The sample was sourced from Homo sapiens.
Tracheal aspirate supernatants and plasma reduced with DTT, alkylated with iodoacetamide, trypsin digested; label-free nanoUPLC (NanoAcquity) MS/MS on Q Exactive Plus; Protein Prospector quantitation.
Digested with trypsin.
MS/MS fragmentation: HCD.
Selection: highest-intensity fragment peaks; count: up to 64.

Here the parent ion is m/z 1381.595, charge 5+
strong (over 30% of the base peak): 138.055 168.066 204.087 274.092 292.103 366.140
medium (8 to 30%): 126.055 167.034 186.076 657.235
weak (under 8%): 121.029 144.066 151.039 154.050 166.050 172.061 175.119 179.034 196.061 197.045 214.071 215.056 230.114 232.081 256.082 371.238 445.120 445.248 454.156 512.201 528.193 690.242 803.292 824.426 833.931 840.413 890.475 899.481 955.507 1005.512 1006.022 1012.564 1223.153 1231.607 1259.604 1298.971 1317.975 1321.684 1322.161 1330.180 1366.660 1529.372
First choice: none found
Neutral mass: 6902.939 Da